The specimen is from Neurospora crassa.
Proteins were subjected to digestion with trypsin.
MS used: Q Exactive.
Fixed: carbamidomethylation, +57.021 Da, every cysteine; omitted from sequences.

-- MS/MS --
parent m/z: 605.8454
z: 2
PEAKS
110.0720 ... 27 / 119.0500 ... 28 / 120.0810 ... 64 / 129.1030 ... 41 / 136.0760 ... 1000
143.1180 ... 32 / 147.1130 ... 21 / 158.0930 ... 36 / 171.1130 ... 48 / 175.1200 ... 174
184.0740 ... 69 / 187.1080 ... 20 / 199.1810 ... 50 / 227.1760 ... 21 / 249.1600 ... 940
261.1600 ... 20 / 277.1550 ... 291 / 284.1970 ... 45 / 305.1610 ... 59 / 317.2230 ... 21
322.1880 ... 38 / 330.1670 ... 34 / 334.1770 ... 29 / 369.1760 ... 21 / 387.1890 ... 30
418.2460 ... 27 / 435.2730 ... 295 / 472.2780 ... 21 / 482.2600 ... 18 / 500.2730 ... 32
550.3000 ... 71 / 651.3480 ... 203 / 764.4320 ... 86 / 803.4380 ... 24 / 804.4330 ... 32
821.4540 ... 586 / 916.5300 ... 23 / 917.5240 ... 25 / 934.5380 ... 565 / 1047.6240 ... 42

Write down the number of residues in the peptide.
Number of residues: 10.

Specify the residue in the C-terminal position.
R (arginine).

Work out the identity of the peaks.
y(1) 175.12
y(2) 322.19
y(3) 435.27
y(4) 550.30
y(5) 651.35
y(6) 764.43
y(7) 821.45
y(8) 934.54
y(9) 1047.62
b(2) 277.16
y(1)-NH3 158.09
y(2)-NH3 305.16
y(3)-NH3 418.25
y(7)-H2O 803.44
y(7)-NH3 804.43
y(8)-H2O 916.53
a(2) 249.16
internal-LG-CO 143.12
internal-LG 171.11
internal-LL-CO 199.18
internal-LL 227.18
internal-LF 261.16
internal-LLG 284.20
internal-LTD 330.17
internal-GLTD 387.19
imm(F) 120.08
imm(Y) 136.08

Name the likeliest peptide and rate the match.
YLLGLTDLFR 99%

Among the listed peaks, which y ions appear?
y1, y2, y3, y4, y5, y6, y7, y8 and y9.